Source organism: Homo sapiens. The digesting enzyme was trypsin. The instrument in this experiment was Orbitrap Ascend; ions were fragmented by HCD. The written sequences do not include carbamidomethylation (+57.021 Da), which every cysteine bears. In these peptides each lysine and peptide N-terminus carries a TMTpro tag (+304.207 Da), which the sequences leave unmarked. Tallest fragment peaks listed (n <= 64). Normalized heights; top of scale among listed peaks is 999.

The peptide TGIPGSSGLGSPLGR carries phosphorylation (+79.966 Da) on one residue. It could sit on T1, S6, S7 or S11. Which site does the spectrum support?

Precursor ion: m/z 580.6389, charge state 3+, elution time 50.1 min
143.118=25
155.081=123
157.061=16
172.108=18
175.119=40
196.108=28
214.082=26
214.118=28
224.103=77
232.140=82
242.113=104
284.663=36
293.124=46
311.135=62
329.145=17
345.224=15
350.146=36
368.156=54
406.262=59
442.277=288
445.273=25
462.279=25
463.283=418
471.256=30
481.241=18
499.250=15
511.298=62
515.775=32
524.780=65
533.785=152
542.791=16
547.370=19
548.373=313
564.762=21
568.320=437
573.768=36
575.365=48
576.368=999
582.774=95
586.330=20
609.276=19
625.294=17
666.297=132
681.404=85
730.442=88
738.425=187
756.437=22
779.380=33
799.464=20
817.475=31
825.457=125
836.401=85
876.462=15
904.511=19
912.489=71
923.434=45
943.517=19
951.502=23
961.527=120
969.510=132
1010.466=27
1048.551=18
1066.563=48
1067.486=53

Judged by y(6) at 666.297, y(8) at 836.401 and b(8) at 961.527, the fit is to S11 and not to S7. A fit to y(6) at 666.297, y(8) at 836.401 and b(8) at 961.527 is obtained with S11 and not with S6. When tested against b(2) at 463.283, b(3) at 576.368 and y(6) at 666.297, the placement at S11 holds and the placement at T1 does not. S11 is the site: TGIPGSSGLGS[+79.9663]PLGR.

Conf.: 99%
Interpreted peaks: 175.119 (y(1)), 232.140 (y(2)), 345.224 (y(3)), 442.277 (y(4)), 609.276 (y(5)), 666.297 (y(6)), 779.380 (y(7)), 836.401 (y(8)), 923.434 (y(9)), 1010.466 (y(10)), 1067.486 (y(11)), 582.774 (y(12)++), 406.262 (b(1)), 463.283 (b(2)), 576.368 (b(3)), 730.442 (b(5)), 817.475 (b(6)), 904.511 (b(7)), 961.527 (b(8)), 511.298 (y(5)-H3PO4), 568.320 (y(6)-H3PO4), 284.663 (y(6)-H3PO4++), 681.404 (y(7)-H3PO4), 738.425 (y(8)-H3PO4), 825.457 (y(9)-H3PO4), 912.489 (y(10)-H3PO4), 969.510 (y(11)-H3PO4), 1066.563 (y(12)-H3PO4), 533.785 (y(12)-H3PO4++), 573.768 (y(12)-H2O++), 445.273 (b(2)-H2O), 799.464 (b(6)-H2O), 943.517 (b(8)-H2O), 548.373 (a(3)), 155.081 (int. PG), 224.103 (int. PGS-H2O), 242.113 (int. PGS), 329.145 (int. PGSS), 499.250 (int. PGSSGL)